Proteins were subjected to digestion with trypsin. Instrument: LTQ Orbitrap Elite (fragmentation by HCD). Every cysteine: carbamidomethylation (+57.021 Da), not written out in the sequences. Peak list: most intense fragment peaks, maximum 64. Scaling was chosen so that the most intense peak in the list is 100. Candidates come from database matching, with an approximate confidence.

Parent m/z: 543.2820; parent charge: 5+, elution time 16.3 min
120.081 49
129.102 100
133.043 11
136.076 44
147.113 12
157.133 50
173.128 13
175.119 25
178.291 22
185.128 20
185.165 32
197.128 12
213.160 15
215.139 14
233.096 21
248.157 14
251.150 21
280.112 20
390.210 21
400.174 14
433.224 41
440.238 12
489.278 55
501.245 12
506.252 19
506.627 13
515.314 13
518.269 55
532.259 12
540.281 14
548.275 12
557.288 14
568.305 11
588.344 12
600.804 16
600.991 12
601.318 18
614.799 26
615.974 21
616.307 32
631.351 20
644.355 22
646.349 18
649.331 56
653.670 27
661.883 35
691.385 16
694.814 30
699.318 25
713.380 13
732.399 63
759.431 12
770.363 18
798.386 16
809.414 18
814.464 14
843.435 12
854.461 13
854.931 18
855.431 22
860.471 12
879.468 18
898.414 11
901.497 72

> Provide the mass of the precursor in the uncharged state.
2711.374 Da, where the mass equals 5 times (m/z − 1.00728).

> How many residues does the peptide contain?
Its length is 24 residues.

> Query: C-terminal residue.
Arginine [R].

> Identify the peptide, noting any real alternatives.
MEKGEHSIVYLKPSYAFGSVGKER [0.99]

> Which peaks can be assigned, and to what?
120.081 is F immonium, 136.076 is Y immonium, 175.119 is y_1, 233.096 is a_2, 400.174 is b_7(2+), 433.224 is y_12(3+), 440.238 is y_8(2+), 489.278 is y_4, 506.252 is b_9(2+), 557.288 is y_10(2+), 588.344 is y_5, 600.804 is y_11(2+), 600.991 is y_16(3+), 649.331 is y_12(2+), 713.380 is y_13(2+), 732.399 is y_7, 879.468 is y_8
Likely co-fragmented peptide: KYEMFAQTLQQSR (3+, m/z 543.94): 390.210 is y_3, 518.269 is y_4, 631.351 is y_5, 699.318 is b_5, 898.414 is b_7